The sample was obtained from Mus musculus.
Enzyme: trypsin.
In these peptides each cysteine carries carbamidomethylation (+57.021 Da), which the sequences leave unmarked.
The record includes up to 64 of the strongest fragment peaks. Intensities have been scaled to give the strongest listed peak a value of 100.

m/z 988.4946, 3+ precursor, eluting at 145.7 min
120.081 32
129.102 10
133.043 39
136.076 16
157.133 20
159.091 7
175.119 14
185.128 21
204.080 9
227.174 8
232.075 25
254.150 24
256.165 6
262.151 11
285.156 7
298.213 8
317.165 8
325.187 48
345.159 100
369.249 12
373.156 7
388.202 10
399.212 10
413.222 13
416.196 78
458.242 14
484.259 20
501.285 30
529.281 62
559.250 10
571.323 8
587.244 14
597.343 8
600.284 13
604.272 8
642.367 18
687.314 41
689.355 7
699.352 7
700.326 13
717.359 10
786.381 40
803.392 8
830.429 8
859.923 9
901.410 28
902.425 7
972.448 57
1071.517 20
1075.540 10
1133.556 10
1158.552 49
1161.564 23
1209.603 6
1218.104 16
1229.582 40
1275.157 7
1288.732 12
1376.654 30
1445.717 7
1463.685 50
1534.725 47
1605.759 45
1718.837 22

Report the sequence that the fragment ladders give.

Precursor record: m/z 988.4946 | charge 3+ | neutral mass 2962.462 Da.

y-ion series, C-terminus onward, starting at 19.018 (water plus a proton):
y1 175.119: +156.101 = R
y2 262.151: +87.032 = S
y3 399.212: +137.061 = H
y5 600.284: +201.072 = possibly N + S (order not shown)
y6 687.314: +87.030 = S
y7 786.381: +99.067 = V
y8 901.410: +115.029 = D
y9 972.448: +71.038 = A
y10 1071.517: +99.069 = V
y11 1158.552: +87.035 = S
y12 1229.582: +71.030 = A
y13 1376.654: +147.072 = F
y14 1463.685: +87.031 = S
y15 1534.725: +71.040 = A
y16 1605.759: +71.034 = A
y17 1718.837: +113.078 = L/I
MH+ exceeds the last y ion by 1244.63, corresponding to an open gap

b series (read from the N-terminus; start 1.007, a proton):
b2 185.128: +184.121 = possibly A + L/I (order not shown)
b3 345.159: +160.031 = C(+57.02)
b4 416.196: +71.037 = A
b5 529.281: +113.085 = L/I
b6 642.367: +113.086 = L/I

Given the precursor mass, the b ion at 642.367 and the y ion at 1718.837 break bonds that are 603.27 apart: an open gap

Combined: <gap 184.121>CALL<gap 603.27>LAASFASVADVS<gap 201.072>HSR. These steps give only the mass of each gap. Each L may be isoleucine.

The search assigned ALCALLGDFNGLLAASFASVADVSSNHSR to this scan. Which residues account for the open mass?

184.121 Da is AL, whose residues add up to 184.121.
603.27 Da is GDFNGL, whose residues add up to 603.265.
201.072 Da is SN, whose residues add up to 201.075.
The whole peptide comes to 2962.461 Da, against 2962.462 measured.

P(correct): 99%
Explained peaks: {"y1": 175.119, "y2": 262.151, "y3": 399.212, "y5": 600.284, "y6": 687.314, "y7": 786.381, "y8": 901.410, "y9": 972.448, "y10": 1071.517, "y11": 1158.552, "y12": 1229.582, "y13": 1376.654, "y14": 1463.685, "y15": 1534.725, "y16": 1605.759, "y16++": 803.392, "y17": 1718.837, "y17++": 859.923, "y23++": 1161.564, "y24++": 1218.104, "b2": 185.128, "b3": 345.159, "b4": 416.196, "b5": 529.281, "b6": 642.367, "a2": 157.133, "a3": 317.165, "a4": 388.202, "a5": 501.285, "int. CA-CO": 204.080, "int. LL": 227.174, "int. CA": 232.075, "int. LAA": 256.165, "int. NGL": 285.156, "int. ALL": 298.213, "int. LLAA": 369.249, "int. LCAL": 458.242, "imm. F": 120.081, "imm. C(cam)": 133.043}